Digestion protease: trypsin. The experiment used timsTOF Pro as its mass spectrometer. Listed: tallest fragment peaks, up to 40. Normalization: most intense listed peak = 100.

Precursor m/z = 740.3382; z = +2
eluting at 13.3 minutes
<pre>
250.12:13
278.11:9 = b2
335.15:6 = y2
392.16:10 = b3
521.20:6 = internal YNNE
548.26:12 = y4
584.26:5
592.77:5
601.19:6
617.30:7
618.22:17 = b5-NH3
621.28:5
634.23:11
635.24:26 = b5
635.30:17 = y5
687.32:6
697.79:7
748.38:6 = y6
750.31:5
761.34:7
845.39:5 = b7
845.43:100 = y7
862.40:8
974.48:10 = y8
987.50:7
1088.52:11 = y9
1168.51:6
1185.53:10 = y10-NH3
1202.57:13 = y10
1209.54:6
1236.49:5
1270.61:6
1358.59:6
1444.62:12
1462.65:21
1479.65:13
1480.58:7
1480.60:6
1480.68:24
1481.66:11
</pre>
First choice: NYNNEPISNVC(cam)R
Est. probability: 99%
Modifications: carbamidomethylation on C11; Formula: C60H94N20O22S; Monoisotopic mass: 1478.6572 Da; Error: +3.1 ppm; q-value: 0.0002; From protein: Kelch domain-containing protein, putative (PBANKA_1429200, A0A509AS09); Residues the ladder does not order: N1-Y2, N9-V10, C11-R12